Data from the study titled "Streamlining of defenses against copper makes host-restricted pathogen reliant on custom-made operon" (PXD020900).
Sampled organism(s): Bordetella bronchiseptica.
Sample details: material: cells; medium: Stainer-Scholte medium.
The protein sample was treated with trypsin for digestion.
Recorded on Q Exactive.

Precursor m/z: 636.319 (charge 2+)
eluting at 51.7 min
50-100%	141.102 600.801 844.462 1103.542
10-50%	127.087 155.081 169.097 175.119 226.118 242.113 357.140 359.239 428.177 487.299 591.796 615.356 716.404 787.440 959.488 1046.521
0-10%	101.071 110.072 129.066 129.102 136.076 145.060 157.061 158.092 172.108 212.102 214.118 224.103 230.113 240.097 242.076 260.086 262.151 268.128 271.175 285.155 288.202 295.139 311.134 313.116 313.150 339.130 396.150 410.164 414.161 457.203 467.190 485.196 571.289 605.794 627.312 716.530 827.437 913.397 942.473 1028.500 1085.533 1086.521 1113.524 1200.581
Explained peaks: 175.119 [y1]; 288.202 [y2]; 359.239 [y3]; 487.299 [y4]; 615.356 [y5]; 716.404 [y6]; 787.440 [y7]; 844.462 [y8]; 959.488 [y9]; 1046.521 [y10]; 1103.542 [y11]; 600.801 [y12^2]; 169.097 [b2]; 226.118 [b3]; 313.150 [b4]; 428.177 [b5]; 485.196 [b6]; 913.397 [b10]; 158.092 [y1-NH3]; 271.175 [y2-NH3]; 827.437 [y8-NH3]; 1028.500 [y10-H2O]; 1085.533 [y11-H2O]; 1086.521 [y11-NH3]; 591.796 [y12-H2O^2]; 295.139 [b4-H2O]; 410.164 [b5-H2O]; 467.190 [b6-H2O]; 141.102 [a2]; 285.155 [a4]; 457.203 [a6]; 627.312 [parent-H2O^2]; 127.087 [internal PG-CO]; 129.066 [internal GA]; 145.060 [internal GS]; 155.081 [internal PG]; 212.102 [internal TQ-H2O]; 224.103 [internal PGS-H2O]; 230.113 [internal TQ]; 242.076 [internal GSD-H2O]; 242.113 [internal PGS]; 260.086 [internal GSD]; 357.140 [internal PGSD]; 414.161 [internal PGSDG]; 101.071 [immonium Q]
Top hit: APGSDGATQQALR, very strong, 99%
Mods: none; Molecular formula: C51H86N18O20; Calculated monoisotopic mass: 1270.6266 Da; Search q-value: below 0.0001; Protein's organism: Bordetella bronchiseptica; Neutral mass: 1270.623 Da; Residues the ladder does not order: none